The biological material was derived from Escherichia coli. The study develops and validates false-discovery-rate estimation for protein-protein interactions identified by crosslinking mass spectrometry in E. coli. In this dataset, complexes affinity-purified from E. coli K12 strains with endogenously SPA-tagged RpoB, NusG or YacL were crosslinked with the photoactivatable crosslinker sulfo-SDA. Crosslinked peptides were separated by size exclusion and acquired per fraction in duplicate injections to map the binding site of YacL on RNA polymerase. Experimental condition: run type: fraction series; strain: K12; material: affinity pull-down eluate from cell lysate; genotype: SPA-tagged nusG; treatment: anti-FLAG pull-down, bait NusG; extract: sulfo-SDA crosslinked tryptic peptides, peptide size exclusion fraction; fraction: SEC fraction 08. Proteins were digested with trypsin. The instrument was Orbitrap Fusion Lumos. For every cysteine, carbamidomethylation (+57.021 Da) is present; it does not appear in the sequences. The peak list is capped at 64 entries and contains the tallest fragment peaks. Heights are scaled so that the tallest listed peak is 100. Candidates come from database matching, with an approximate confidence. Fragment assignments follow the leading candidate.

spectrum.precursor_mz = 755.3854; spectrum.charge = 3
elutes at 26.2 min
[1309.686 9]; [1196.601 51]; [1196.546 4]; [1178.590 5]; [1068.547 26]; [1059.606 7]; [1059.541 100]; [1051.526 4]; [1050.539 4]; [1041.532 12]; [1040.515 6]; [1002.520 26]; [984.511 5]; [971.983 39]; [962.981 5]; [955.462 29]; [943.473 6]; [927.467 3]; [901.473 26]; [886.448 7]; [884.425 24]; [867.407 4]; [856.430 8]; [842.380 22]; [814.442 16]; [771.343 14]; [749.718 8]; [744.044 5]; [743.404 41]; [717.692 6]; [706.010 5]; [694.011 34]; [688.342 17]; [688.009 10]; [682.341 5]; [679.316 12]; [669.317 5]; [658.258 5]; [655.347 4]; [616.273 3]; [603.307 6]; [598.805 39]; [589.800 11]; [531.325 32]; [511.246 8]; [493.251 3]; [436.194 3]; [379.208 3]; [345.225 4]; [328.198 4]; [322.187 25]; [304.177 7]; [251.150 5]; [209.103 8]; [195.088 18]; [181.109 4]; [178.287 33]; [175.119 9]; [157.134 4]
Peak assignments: 175.119 is y1 +R; 345.225 is y3 +GL; 531.325 is y5 +SV; 743.404 is y7 +PD; 814.442 is y8 +A; 901.473 is y9 +S; 1002.520 is y10 +T; 1059.541 is y11 +G; 1196.601 is y12 +H; 598.805 is y12(2+); 1309.686 is y13 +I; 655.347 is y13(2+); 886.448 is y17(2+); 943.473 is y18(2+) +N; 971.983 is y19(2+) +G; 1040.515 is y20(2+) +H; 694.011 is y20(3+); 717.692 is y21(3+) +A; 322.187 is b3 +LAH; 379.208 is b4 +G; 493.251 is b5 +N; 679.316 is b7 +GE; 842.380 is b8 +Y; 955.462 is b9 +L; 1068.547 is b10 +I; 603.307 is b11(2+) +H; 682.341 is b13(2+) +GT; 867.407 is b17(2+); 328.198 is y3-NH3; 984.511 is y10-H2O; 1041.532 is y11-H2O; 1178.590 is y12-H2O; 589.800 is y12-H2O(2+); 962.981 is y19-H2O(2+); 304.177 is b3-H2O; 1050.539 is b10-H2O; 1051.526 is b10-NH3; 157.134 is a2; 927.467 is a9; 181.109 is int AH-CO; 195.088 is int HG; 209.103 is int AH; 251.150 is int IH
Proposed sequence: LAHGNGEYLIHGTSAPDSVGLR (almost certain, 99%)
Mods: none | Chemical formula: C98H154N30O32 | Theoretical neutral mass: 2263.1345 Da | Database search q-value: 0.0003 | Protein match: Probable L,D-transpeptidase YnhG (ynhG, P76193) | Residues: 183-204 | Taxon: Escherichia coli | Measured neutral mass: 2263.134 Da | Residues the ladder does not order: G6-E7, P16-D17, S18-V19, G20-L21